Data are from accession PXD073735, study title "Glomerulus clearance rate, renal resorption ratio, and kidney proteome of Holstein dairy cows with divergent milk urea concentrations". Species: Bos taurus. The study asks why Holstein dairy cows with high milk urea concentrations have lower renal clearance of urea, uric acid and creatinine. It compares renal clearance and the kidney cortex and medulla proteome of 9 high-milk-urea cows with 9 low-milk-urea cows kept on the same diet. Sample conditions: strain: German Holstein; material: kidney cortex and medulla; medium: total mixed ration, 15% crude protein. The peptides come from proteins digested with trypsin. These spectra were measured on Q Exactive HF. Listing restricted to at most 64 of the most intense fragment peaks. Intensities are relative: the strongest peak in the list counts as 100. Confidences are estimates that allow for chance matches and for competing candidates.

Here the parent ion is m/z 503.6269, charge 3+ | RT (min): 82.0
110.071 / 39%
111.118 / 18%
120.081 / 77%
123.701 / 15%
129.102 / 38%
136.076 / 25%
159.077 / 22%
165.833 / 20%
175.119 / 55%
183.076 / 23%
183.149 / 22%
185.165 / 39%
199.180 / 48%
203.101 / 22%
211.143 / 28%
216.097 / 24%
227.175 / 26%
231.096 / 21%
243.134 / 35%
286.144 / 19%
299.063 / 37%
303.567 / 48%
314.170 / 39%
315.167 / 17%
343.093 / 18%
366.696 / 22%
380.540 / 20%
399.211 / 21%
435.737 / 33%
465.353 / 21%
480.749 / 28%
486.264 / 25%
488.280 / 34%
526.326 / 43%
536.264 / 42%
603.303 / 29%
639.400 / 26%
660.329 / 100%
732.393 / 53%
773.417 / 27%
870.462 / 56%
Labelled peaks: 175.119: y1; 185.165: a2; 314.170: internal LEA; 435.737: y8²⁺; 488.280: y4; 526.326: b5; 603.303: y5; 639.400: b6; 660.329: y6; 773.417: y7; 870.462: y8
Top hit: VLEALLPLGDLEAR - confident, 99%
Elemental formula: C68H117N17O21
Monoisotopic mass: 1507.8610 Da
Error: -1.4 ppm
Cleavages seen: 7 of 13
From protein: Fatty acid synthase (FASN, Q71SP7)
Protein positions: 2385-2398
Taxon: Bos taurus
Measured neutral mass: 1507.859 Da